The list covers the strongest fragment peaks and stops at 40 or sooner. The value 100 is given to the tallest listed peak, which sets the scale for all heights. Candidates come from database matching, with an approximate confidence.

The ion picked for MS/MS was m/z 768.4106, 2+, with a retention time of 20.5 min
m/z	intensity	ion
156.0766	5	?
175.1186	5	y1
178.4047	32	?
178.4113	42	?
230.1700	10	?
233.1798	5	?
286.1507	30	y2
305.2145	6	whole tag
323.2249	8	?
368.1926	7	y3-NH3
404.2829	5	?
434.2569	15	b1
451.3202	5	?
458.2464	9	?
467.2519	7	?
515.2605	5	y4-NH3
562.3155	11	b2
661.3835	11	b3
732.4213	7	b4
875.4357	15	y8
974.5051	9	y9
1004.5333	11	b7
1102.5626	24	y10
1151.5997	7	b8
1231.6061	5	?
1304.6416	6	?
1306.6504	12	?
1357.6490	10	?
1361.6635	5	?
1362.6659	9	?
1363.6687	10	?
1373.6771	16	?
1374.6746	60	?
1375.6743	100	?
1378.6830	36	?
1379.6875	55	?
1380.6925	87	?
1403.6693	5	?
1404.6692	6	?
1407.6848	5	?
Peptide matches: {"[TMTpro]-EQVANSAFVE[Dehydrated]R": "highly likely"}
Molecular formula: C61[13C]7H107N17[15N]2O21
Monoisotopic mass: 1534.8064 Da
Error: +0.1 ppm
Explained intensity: 23%
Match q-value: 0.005
Neutral mass: 1534.807 Da
Order taken from the database: N5-A7

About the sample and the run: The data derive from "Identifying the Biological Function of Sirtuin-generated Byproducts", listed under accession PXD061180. The sample derives from Homo sapiens. Experimental condition: strain: HCT116; material: cell lysate; extract: soluble fraction after 48-58 °C heat gradient; multiplexed treatments: water control, O-acetyl-ADP-ribose, ADP-ribose, nicotinamide, NAD, AMP (1 mM each). The sample was digested using trypsin. Acquisition details: instrument Orbitrap Fusion Lumos, fragmentation HCD.